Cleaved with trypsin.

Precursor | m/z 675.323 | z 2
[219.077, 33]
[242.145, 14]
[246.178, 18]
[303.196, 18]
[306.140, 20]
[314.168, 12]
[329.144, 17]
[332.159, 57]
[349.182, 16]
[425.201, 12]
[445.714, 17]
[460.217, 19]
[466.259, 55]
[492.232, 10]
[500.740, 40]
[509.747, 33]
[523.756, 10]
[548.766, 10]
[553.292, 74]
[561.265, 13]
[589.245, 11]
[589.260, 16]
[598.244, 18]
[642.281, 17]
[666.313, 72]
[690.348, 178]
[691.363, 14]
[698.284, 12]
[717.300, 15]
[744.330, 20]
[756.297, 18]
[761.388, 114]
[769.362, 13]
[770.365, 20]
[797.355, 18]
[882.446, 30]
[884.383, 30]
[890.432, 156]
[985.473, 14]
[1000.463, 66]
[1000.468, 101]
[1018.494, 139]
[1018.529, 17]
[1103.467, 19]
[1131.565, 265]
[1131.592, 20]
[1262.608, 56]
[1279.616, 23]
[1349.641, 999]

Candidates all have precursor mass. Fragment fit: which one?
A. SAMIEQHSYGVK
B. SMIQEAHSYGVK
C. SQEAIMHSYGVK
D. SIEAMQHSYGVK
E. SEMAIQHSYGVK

Answer: B, SMIQEAHSYGVK.

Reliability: firm
Annotated peaks: 1349.641 [prec] | 1131.565 [y10] | 690.348 [y6] | 890.432 [y8] | 1018.494 [y9] | 761.388 [y7] | 1000.468 [y9-H2O] | 553.292 [y5] | 666.313 [prec-H2O++] | 332.159 [b3] | 1262.608 [y11] | 466.259 [y4] | 500.740 [y9-H2O++] | 509.747 [y9++] | 219.077 [b2] | 884.383 [b8] | 460.217 [b4] | 303.196 [y3] | 246.178 [y2] | 797.355 [b7] | 642.281 [b6-H2O] | 329.144 [int(QEA)] | 445.714 [y8++] | 589.260 [b5] | 769.362 [a7] | 561.265 [a5]